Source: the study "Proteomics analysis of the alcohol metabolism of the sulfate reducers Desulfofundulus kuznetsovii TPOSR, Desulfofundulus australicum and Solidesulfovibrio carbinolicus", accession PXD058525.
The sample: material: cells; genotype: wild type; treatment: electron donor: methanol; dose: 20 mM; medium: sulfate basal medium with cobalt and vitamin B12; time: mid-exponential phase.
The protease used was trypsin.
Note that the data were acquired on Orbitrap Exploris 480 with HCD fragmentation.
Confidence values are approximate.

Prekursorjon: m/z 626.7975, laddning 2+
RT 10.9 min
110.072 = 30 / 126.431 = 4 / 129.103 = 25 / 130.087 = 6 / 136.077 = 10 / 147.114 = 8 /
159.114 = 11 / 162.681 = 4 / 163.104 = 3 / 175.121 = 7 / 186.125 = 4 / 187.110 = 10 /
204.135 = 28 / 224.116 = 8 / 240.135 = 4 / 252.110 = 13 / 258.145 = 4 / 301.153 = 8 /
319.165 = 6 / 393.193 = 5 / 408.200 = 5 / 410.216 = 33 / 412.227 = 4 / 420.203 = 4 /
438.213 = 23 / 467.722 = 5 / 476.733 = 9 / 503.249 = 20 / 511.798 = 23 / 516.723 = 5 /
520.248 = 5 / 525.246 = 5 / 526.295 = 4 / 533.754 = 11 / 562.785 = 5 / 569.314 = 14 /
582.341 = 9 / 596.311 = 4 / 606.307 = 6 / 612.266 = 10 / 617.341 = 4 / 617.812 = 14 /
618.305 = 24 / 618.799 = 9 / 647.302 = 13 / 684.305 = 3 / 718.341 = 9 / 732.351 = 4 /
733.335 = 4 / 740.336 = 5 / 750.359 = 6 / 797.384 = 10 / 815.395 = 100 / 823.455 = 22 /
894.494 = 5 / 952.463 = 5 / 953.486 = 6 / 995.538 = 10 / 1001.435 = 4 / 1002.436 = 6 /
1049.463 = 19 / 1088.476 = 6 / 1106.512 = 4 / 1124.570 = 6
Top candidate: SVNHPAGSPSDGK
Confidence: 0.90
Formula: C51H81N17O20
Precursor error: -3.1 ppm
Explained intensity: 66%
Cleavages seen: 9 of 12
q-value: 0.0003
Source protein: Cytochrome C (C3Y92_05095, A0A4P6HHP7)
Cleavage: one end was not made by the enzyme
Peak annotations: imm H = 110.072; y_1-H2O = 129.103; y_1-NH3 = 130.087; y_1 = 147.114; a_2 = 159.114; y_2-H2O = 186.125; b_2 = 187.110; y_2 = 204.135; int. NH-CO = 224.116; int. NH = 252.110; b_3 = 301.153; y_3 = 319.165; y_9²⁺ = 408.200; a_4 = 410.216; b_4-H2O = 420.203; b_4 = 438.213; b_10²⁺ = 467.722; y_10²⁺ = 476.733; y_5 = 503.249; b_11-NH3²⁺ = 516.723; b_11²⁺ = 525.246; y_11²⁺ = 533.754; b_6 = 606.307; y_7 = 647.302; y_8 = 718.341; b_8-H2O = 732.351; b_8-NH3 = 733.335; b_8 = 750.359; y_9-H2O = 797.384; y_9 = 815.395; y_10 = 952.463; b_11 = 1049.463; b_12-H2O = 1088.476; b_12 = 1106.512